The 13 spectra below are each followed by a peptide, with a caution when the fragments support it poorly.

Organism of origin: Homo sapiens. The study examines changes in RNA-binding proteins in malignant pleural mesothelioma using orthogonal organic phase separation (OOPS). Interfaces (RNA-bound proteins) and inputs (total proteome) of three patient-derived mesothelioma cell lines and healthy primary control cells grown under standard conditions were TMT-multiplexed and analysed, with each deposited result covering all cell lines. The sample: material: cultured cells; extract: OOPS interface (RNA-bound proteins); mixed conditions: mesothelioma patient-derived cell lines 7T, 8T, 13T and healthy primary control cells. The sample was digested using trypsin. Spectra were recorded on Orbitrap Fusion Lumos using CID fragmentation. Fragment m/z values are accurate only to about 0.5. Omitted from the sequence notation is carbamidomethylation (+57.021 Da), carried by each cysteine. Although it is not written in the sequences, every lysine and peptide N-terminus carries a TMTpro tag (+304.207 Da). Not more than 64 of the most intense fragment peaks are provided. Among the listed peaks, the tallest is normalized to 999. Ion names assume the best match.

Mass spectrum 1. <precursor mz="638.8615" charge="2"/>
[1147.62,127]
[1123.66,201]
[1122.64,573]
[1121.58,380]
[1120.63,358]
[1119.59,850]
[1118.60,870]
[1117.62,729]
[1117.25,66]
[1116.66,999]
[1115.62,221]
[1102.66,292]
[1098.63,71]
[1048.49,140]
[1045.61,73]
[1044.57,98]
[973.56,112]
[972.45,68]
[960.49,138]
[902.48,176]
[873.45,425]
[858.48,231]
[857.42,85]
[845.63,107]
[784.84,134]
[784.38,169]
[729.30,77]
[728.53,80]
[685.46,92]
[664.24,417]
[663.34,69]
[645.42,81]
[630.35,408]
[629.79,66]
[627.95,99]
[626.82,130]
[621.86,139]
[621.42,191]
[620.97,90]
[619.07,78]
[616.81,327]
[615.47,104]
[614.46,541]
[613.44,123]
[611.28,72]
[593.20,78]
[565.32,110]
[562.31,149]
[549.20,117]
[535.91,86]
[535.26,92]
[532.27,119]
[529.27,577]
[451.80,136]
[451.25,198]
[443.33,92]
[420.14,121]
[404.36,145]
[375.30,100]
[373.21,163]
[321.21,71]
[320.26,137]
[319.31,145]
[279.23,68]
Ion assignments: 375.30: y3, 373.21: y6²⁺, 873.45: y7, 404.36: b1, 532.27: b2, 645.42: b3, 902.48: b5, 973.56: b6, 1102.66: b7, 630.35: parent-H2O²⁺
Suggested sequence: VQLQEAER
Match probability: 0.70

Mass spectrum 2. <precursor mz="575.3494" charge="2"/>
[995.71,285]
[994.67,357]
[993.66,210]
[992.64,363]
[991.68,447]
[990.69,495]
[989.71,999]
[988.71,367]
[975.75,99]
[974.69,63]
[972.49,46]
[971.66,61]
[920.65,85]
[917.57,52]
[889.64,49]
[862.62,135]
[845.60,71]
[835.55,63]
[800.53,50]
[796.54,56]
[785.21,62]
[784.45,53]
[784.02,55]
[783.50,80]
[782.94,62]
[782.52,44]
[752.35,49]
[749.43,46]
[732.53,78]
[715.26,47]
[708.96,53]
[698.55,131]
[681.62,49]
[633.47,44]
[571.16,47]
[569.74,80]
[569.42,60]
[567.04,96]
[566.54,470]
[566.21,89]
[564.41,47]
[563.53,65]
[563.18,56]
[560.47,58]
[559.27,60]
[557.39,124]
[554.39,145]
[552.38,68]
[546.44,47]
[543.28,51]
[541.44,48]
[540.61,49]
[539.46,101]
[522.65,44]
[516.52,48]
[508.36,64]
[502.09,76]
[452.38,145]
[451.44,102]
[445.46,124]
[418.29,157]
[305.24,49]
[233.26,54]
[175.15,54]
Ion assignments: no ion series assigned
Suggested sequence: unknown

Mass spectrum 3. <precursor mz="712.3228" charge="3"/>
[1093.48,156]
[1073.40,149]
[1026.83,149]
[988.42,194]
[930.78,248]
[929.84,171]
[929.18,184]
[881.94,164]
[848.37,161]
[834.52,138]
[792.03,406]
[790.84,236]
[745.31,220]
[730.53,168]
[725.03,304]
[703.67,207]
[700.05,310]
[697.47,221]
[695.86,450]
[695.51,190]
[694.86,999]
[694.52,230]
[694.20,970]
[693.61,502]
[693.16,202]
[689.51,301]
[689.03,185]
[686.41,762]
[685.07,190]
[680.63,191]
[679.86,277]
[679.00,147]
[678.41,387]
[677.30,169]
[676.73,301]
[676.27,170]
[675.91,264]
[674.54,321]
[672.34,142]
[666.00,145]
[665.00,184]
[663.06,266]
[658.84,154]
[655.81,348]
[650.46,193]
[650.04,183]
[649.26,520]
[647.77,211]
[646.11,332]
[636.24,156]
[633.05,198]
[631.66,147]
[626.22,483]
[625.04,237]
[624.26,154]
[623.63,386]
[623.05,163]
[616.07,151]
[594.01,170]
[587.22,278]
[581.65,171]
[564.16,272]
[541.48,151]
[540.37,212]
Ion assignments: no ion series assigned
Suggested sequence: no confident match

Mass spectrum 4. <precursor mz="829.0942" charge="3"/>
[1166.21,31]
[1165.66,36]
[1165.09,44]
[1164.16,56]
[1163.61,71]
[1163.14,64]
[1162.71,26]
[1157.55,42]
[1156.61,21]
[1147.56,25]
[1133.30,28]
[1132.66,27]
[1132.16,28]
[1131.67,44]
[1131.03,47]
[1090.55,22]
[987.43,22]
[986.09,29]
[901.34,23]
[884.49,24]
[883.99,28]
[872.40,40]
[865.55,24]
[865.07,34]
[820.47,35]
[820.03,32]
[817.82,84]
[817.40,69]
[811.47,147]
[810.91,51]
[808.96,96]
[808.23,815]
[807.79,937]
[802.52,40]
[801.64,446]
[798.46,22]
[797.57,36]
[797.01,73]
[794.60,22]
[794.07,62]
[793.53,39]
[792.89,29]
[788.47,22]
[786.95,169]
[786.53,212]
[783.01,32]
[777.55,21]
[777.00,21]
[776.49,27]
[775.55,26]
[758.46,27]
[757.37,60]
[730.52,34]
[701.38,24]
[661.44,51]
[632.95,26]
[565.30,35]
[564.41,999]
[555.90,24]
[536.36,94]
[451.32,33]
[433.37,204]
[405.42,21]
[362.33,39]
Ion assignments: 757.37: y6, 872.40: y7, 987.43: y8, 1157.55: y10, 807.79: b9²⁺, 758.46: y6 isotope
Suggested sequence: KLLM(+15.99)M(+15.99)AGIDDCYTSAR
Match probability: 0.90
Elemental formula: C93[13C]14H179N23[15N]4O33S3
Intensity explained: 19%
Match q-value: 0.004
Protein match: Small ribosomal subunit protein uS5 (RPS2, P15880)

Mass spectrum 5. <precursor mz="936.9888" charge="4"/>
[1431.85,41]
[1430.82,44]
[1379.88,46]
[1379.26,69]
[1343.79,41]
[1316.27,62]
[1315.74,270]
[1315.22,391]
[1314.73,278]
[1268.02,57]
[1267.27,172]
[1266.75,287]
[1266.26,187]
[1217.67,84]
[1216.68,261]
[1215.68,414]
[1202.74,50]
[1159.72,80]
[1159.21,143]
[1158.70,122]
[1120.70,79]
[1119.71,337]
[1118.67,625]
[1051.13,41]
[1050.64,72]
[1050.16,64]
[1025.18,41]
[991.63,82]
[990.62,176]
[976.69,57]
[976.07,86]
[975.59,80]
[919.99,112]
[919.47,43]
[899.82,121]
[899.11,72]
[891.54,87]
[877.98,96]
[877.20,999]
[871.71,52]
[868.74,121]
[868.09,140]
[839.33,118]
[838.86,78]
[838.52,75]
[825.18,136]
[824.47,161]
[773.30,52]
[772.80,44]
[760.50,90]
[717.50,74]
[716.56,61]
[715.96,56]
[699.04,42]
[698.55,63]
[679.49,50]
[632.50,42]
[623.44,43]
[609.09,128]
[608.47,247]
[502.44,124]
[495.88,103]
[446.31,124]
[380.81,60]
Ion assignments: 632.50: b3, 760.50: b4, 891.54: b5, 446.31: b5²⁺, 990.62: b6, 495.88: b6²⁺, 1118.67: b7, 1215.68: b8, 1343.79: b9, 1430.82: b10, 899.11: b14²⁺, 1050.16: b17²⁺, 1315.22: b19²⁺, 991.63: b6 isotope, 1119.71: b7 isotope, 1216.68: b8 isotope, 1431.85: b10 isotope
Suggested sequence: QAQQMVQPQSPVAVSQSKPGCYDNGK
Match probability: 0.90
Elemental formula: C142[13C]21H265N39[15N]6O50S2
Intensity explained: 35%
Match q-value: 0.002
Protein match: Fibronectin (FN1, P02751)

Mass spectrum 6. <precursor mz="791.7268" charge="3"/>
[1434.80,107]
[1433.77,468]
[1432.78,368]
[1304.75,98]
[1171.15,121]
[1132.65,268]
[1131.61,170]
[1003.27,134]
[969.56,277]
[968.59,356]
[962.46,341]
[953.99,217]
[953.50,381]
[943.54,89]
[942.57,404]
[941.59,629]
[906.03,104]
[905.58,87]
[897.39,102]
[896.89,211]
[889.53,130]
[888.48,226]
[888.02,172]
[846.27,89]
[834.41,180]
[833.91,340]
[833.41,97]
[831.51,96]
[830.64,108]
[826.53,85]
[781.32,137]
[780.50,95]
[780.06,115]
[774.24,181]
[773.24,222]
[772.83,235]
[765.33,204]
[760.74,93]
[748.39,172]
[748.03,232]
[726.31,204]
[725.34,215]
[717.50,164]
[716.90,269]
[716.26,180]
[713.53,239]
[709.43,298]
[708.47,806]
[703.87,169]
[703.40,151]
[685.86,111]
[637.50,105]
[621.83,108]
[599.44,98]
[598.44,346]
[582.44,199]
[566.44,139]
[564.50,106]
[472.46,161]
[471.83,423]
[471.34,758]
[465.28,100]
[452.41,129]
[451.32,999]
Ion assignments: 451.32: y1, 598.44: y2, 713.53: y3, 941.59: y5, 471.34: y5²⁺, 621.83: y8²⁺, 703.40: y9²⁺, 833.41: y11²⁺, 637.50: b4, 708.47: b5, 968.59: b7, 1131.61: b8, 566.44: b8²⁺, 1432.78: b11, 716.90: b11²⁺, 888.48: b14²⁺, 826.53: y4-H2O, 452.41: y1 isotope, 599.44: y2 isotope, 709.43: b5 isotope, 969.56: b7 isotope
Suggested sequence: AGGFAPYYGDEPMDFK
Match probability: 0.99
Elemental formula: C98[13C]14H159N19[15N]4O31S
Intensity explained: 46%
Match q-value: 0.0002
Protein match: Collagen alpha-1(III) chain (COL3A1, P02461)

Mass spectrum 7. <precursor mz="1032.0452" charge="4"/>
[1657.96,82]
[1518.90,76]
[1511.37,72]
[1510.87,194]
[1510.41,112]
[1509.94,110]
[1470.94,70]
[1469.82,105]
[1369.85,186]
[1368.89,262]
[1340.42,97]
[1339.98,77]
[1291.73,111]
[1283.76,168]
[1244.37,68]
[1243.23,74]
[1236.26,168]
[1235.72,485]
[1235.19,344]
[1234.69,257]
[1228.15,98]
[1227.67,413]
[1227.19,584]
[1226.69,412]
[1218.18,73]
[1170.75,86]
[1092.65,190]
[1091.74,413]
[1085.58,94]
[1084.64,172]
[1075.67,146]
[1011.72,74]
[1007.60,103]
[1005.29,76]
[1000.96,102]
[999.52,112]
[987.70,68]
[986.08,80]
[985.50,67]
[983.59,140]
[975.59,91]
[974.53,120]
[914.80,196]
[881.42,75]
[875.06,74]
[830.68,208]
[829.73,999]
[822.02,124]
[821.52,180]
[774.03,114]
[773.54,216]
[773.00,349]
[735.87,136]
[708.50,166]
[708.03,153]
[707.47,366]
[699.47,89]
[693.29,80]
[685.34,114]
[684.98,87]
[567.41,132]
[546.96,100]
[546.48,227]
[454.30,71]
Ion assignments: 974.53: y9, 1170.75: y11, 1368.89: y13, 684.98: y13²⁺, 1469.82: y14, 1011.72: y20²⁺, 1091.74: b8, 546.48: b8²⁺, 1657.96: b14, 1234.69: y24²⁺ or b22-H2O²⁺, 975.59: y9 isotope, 1092.65: b8 isotope, 1369.85: y13 isotope, 1470.94: y14 isotope
Suggested sequence: AM(+15.99)QAAGQIPATALLPTM(+15.99)TPDGLAVTPTPVPVVGSQMTR
Match probability: 0.60

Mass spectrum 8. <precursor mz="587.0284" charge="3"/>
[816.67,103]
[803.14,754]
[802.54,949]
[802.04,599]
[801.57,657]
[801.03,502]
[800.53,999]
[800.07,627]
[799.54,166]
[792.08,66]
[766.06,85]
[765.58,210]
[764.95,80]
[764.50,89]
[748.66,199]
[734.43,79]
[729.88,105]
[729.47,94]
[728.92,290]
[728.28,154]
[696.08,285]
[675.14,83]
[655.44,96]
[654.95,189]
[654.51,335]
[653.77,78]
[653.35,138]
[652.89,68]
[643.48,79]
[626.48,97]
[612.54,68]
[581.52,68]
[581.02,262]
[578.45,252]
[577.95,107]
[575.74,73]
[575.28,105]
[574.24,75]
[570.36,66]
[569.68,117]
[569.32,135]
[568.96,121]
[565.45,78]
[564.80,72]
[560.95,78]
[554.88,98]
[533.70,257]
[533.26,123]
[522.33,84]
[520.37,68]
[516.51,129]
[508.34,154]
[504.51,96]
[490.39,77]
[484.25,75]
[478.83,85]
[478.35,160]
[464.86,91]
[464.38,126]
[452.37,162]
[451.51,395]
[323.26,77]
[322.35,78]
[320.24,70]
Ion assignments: 451.51: y1, 508.34: y2, 581.02: y5²⁺, 654.51: y6²⁺, 516.51: b3²⁺, 626.48: b5²⁺, 490.39: y2-H2O
Suggested sequence: FFKGYGK
Match probability: 0.70

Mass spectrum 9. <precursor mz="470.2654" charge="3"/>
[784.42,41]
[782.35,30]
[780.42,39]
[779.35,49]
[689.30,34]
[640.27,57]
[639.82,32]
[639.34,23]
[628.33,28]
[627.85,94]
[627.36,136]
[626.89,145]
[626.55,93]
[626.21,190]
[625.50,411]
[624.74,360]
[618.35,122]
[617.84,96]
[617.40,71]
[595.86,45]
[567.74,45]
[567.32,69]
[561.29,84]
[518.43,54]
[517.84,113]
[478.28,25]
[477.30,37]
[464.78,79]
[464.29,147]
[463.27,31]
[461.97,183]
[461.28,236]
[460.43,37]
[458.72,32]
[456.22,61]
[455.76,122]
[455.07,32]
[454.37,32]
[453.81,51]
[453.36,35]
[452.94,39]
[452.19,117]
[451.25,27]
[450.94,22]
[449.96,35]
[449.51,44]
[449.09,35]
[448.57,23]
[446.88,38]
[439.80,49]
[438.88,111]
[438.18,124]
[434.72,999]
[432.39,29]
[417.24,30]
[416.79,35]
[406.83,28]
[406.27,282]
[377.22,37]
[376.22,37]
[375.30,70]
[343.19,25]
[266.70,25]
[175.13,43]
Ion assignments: 175.13: y1, 375.30: y3, 561.29: y5, 689.30: y6, 617.84: b9²⁺, 464.29: parent-H2O³⁺
Suggested sequence: ARSTQGEVTR
Match probability: 0.85
Elemental formula: C51[13C]7H102N18[15N]2O20
Intensity explained: 8%
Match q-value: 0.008
Protein match: Intercellular adhesion molecule 1 (ICAM1, P05362)

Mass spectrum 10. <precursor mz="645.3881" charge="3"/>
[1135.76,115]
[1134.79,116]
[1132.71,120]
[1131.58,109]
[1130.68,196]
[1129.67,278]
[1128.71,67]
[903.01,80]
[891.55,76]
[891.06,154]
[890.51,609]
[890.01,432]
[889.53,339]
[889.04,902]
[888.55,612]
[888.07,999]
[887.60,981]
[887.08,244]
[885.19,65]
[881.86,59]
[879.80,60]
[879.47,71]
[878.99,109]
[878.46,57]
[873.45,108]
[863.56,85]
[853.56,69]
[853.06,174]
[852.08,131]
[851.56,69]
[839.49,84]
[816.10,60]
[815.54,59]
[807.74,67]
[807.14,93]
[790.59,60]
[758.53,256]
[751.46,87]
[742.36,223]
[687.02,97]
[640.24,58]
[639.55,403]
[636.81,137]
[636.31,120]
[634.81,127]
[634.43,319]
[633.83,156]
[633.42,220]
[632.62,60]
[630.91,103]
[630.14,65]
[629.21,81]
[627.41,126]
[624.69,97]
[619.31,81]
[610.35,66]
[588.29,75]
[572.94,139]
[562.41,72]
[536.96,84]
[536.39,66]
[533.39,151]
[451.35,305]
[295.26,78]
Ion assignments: 451.35: y1, 572.94: y4²⁺, 687.02: y6²⁺, 751.46: y7²⁺, 562.41: b2, 790.59: b4, 633.42: a3, 742.36: b7²⁺ or y7-H2O²⁺, 639.55: parent-H2O³⁺
Suggested sequence: QEVENFKK
Match probability: 0.40

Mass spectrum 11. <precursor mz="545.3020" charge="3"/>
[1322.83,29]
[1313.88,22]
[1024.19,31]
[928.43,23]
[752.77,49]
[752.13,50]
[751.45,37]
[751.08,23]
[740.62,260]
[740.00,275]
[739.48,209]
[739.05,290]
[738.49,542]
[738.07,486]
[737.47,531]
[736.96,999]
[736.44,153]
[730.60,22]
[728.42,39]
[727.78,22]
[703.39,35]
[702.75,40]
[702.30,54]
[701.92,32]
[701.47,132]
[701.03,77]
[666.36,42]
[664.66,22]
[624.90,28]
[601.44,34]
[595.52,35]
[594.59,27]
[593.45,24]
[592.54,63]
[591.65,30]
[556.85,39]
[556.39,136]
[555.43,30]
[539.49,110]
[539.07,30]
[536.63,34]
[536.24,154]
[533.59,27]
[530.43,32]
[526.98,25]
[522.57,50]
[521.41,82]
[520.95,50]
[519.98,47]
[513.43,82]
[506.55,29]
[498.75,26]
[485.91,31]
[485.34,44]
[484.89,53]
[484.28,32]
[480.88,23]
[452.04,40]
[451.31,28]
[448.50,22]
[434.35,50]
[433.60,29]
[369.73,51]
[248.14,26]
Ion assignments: 451.31: y1, 738.49: y4, 369.73: y4²⁺, 498.75: y6²⁺, 513.43: b6²⁺, 556.85: b7²⁺, 539.49: parent-H2O³⁺
Suggested sequence: YIGEEESAK
Match probability: 0.70

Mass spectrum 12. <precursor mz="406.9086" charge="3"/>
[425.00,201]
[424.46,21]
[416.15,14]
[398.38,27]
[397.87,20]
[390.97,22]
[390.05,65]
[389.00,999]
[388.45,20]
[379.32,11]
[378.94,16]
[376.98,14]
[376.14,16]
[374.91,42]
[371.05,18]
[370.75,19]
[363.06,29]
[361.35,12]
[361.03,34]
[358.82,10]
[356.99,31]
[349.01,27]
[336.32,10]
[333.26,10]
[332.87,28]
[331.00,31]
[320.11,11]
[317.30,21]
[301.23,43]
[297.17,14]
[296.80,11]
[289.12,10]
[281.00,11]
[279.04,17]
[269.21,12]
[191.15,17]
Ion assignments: no ion series assigned
Suggested sequence: no peptide assigned

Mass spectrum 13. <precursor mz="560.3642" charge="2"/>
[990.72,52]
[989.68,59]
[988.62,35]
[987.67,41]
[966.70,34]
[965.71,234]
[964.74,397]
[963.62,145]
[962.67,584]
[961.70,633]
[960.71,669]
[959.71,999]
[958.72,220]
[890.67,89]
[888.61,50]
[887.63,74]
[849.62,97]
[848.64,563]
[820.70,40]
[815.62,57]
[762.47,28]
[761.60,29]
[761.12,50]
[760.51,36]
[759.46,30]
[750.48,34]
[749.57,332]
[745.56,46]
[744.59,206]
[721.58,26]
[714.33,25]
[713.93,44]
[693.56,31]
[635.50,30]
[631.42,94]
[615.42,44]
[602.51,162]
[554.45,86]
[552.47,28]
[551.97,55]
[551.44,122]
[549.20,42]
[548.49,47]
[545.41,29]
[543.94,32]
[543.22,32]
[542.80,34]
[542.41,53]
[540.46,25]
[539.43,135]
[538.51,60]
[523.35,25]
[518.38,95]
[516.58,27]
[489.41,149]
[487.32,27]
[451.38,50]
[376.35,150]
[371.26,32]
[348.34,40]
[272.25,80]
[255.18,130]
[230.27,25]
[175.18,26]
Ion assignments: 175.18: y1, 272.25: y2, 371.26: y3, 518.38: y4, 631.42: y5, 744.59: y6, 376.35: b1, 489.41: b2, 602.51: b3, 749.57: b4, 848.64: b5, 255.18: y2-NH3, 348.34: a1, 721.58: a4, 551.44: parent-H2O²⁺, 745.56: y6 isotope, 750.48: b4 isotope, 849.62: b5 isotope
Suggested sequence: ALLFVPR
Match probability: 0.90
Elemental formula: C48[13C]7H91N11[15N]2O11
Intensity explained: 30%
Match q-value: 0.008